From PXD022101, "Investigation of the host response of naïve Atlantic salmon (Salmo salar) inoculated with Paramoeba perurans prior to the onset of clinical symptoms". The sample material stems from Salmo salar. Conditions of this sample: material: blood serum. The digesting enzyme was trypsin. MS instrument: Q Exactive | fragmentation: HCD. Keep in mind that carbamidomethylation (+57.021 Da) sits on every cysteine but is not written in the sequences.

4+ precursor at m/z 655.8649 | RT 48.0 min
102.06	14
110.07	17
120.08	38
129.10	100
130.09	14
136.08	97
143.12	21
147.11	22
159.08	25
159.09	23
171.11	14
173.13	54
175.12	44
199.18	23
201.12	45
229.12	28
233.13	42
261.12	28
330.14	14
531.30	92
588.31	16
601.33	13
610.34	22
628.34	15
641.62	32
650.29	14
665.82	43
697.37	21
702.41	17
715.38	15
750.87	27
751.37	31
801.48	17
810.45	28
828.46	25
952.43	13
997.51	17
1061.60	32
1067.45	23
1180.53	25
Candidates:
1) LTYHISLPYSILGTPYVENAIKK, very likely, 90%
Mods: none | Formula: C124H194N28O34 | Monoisotopic mass: 2619.4312 Da | Mass error: -0.3 ppm | Explained intensity: 48%
Peak identities:
m/z 102.06: Imm-E
m/z 110.07: Imm-H
m/z 129.10: y1-H2O
m/z 130.09: y1-NH3
m/z 136.08: Imm-Y
m/z 147.11: y1
m/z 531.30: y9^2+
m/z 588.31: b10^2+
m/z 601.33: y11-H2O^2+
m/z 610.34: y11^2+
m/z 628.34: b5
m/z 697.37: b6-H2O
m/z 702.41: y6
m/z 715.38: b6
m/z 801.48: y7
m/z 810.45: b7-H2O
m/z 828.46: b7
m/z 1061.60: y9